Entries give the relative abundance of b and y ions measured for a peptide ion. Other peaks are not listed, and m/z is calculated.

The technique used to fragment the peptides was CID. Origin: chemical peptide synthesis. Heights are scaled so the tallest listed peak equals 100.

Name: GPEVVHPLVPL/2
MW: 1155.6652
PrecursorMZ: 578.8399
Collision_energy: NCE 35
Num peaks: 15
229.155 47 y2+
284.124 1 b3+
328.223 1 y3+
383.193 2 b4+
464.766 2 b9++
482.261 3 b5+
513.293 9 b10++
538.360 3 y5+
550.329 3 y10++
619.320 4 b6+
675.419 5 y6+
774.487 5 y7+
829.457 3 b8+
873.556 2 y8+
928.525 100 b9+

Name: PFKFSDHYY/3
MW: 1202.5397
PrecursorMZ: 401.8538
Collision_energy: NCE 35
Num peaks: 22
182.081 32 y1+
187.115 3 b3++
245.128 14 b2+
260.650 3 b4++
299.119 2 y4++
304.166 2 b5++
342.635 2 y5++
345.145 42 y2+
361.679 2 b6++
373.223 5 b3+
416.169 17 y6++
430.208 92 b7++
480.217 10 y7++
482.203 3 y3+
511.740 64 b8++
520.292 100 b4+
553.751 37 y8++
597.230 4 y4+
684.262 5 y5+
722.351 2 b6+
831.331 6 y6+
859.410 2 b7+

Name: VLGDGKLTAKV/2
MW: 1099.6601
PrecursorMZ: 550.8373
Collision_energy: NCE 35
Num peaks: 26
213.160 17 b2+
246.181 5 y2+
266.179 2 y5++
270.181 4 b3+
317.218 4 y3+
342.208 7 b7++
358.737 6 y7++
385.208 14 b4+
416.250 6 y8++
418.266 5 y4+
428.250 7 b9++
442.230 19 b5+
444.761 51 y9++
492.298 49 b10++
501.303 100 y10++
531.350 7 y5+
570.325 5 b6+
659.445 4 y6+
683.409 6 b7+
716.466 16 y7+
784.456 6 b8+
831.493 5 y8+
855.493 19 b9+
888.515 70 y9+
983.588 6 b10+
1001.599 4 y10+

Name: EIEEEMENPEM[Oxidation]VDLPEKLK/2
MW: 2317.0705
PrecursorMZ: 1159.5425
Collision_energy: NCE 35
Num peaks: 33
372.177 2 b3+
388.292 15 y3+
501.219 7 b4+
517.334 5 y4+
614.387 71 y5+
630.262 10 b5+
714.874 2 y12++
727.471 100 y6+
761.302 7 b6+
779.395 2 y13++
842.498 39 y7+
844.915 7 y14++
890.345 12 b7+
909.437 15 y15++
941.567 29 y8+
973.958 20 y16++
1004.388 17 b8+
1029.948 7 b17++
1038.479 17 y17++
1086.490 7 b18++
1088.602 12 y9+
1095.021 5 y18++
1101.440 2 b9+
1217.645 2 y10+
1230.483 5 b10+
1314.697 56 y11+
1377.518 7 b11+
1428.740 27 y12+
1476.587 12 b12+
1557.783 12 y13+
1591.614 20 b13+
1688.823 12 y14+
1704.698 15 b14+

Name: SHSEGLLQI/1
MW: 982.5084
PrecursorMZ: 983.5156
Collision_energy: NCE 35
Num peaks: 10
373.245 2 y3+
441.173 4 b4+
498.194 4 b5+
543.350 1 y5+
611.278 43 b6+
672.393 6 y6+
724.362 91 b7+
759.425 16 y7+
852.421 100 b8+
896.484 2 y8+

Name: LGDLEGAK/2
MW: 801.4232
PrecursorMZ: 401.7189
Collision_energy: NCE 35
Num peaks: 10
147.113 3 y1+
171.113 21 b2+
218.150 1 y2+
275.171 15 y3+
286.140 16 b3+
517.298 18 y5+
528.266 6 b5+
632.325 75 y6+
656.325 3 b7+
689.346 100 y7+